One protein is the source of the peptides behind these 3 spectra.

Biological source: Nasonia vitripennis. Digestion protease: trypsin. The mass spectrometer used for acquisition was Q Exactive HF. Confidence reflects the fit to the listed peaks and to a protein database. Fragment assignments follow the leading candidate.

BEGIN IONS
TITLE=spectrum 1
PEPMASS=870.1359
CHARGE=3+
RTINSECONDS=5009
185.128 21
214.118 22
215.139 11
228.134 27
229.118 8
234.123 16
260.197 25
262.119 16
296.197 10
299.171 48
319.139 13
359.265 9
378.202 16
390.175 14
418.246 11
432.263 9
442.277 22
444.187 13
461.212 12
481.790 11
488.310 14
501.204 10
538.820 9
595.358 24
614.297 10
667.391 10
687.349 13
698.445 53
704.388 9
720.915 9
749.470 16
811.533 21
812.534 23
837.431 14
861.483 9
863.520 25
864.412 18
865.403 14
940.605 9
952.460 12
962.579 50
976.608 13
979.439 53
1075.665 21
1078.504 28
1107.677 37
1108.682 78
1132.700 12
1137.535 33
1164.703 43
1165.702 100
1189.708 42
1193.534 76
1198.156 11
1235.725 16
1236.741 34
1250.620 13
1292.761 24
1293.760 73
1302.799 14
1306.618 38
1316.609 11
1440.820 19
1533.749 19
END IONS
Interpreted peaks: 260.20 (y2), 488.31 (y4), 704.39 (y6), 864.41 (y7), 979.44 (y8), 1078.50 (y9), 1193.53 (y10), 1306.62 (y11), 1533.75 (y14), 1198.16 (y22++), 214.12 (b2), 667.39 (b6), 863.52 (b8), 432.26 (b8++), 962.58 (b9), 481.79 (b9++), 1075.67 (b10), 1132.70 (b11), 1189.71 (b12), 595.36 (b12++), 1302.80 (b13), 687.35 (y6-NH3), 228.13 (IGG internal), 296.20 (PVV internal)
Top candidate: VNPSRLPVVIGGLLDVDC(cam)SEDIIK (99%)

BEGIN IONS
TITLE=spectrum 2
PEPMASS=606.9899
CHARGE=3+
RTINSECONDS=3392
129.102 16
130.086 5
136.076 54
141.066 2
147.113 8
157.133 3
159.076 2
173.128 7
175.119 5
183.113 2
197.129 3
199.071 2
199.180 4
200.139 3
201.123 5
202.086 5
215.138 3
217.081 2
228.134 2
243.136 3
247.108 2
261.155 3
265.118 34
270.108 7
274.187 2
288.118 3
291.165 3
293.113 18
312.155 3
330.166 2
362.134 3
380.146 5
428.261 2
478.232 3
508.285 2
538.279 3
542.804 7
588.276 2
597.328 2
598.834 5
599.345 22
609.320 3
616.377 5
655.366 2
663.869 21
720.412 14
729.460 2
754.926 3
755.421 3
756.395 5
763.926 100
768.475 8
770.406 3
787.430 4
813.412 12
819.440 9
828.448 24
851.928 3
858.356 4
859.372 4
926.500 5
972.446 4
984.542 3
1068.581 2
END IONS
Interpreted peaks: 175.12 (y1), 768.48 (y7), 542.80 (y9++), 599.35 (y10++), 663.87 (y11++), 720.41 (y12++), 763.93 (y13++), 828.45 (y14++), 293.11 (b2), 380.15 (b3), 754.93 (y13-H2O++), 819.44 (y14-H2O++), 362.13 (b3-H2O), 265.12 (a2), 173.13 (SL-CO internal), 183.11 (SL-H2O internal), 197.13 (PV internal), 199.07 (ES-H2O internal), 200.14 (VQ-CO internal), 201.12 (SL internal), 215.14 (LE-CO internal), 217.08 (ES internal), 228.13 (VQ internal), 243.14 (LE internal), 312.16 (ESL-H2O internal), 330.17 (ESL internal), 136.08 (immonium Y), 755.42 (y13-H2O++ 13C)
Top candidate: YESLELC(cam)RPVLVQGR (99%)

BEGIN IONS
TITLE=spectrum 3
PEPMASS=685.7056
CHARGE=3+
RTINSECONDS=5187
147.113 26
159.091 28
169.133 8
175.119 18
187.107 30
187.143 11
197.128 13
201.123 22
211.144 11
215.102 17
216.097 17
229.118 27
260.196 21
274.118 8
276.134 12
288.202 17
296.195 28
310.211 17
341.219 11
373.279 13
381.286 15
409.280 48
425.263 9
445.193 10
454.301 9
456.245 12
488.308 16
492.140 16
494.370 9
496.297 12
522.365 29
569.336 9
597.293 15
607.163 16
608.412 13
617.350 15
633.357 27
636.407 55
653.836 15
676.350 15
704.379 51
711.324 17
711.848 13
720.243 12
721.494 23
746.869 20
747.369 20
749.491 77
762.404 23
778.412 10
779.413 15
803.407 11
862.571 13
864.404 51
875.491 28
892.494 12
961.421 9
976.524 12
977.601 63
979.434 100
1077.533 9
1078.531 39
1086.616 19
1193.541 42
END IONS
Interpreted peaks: 147.11 (y1), 260.20 (y2), 373.28 (y3), 187.14 (y3++), 488.31 (y4), 617.35 (y5), 704.38 (y6), 864.40 (y7), 979.43 (y8), 1193.54 (y10), 211.14 (b2), 310.21 (b3), 409.28 (b4), 522.37 (b5), 636.41 (b7), 749.49 (b8), 862.57 (b9), 977.60 (b10), 961.42 (y8-H2O), 381.29 (a4), 494.37 (a5), 608.41 (a7), 721.49 (a8), 169.13 (PV-CO internal), 187.11 (DV-CO internal), 197.13 (PV internal), 201.12 (LD-CO internal), 215.10 (DV internal), 229.12 (LD internal), 296.20 (PVV internal), 341.22 (IGGL internal), 445.19 (SEDI internal), 492.14 (DC(cam)SE internal)
Top candidate: LPVVIGGLLDVDC(cam)SEDIIK (99%)

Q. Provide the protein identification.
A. Clathrin heavy chain (100114717, A0A7M7LK07).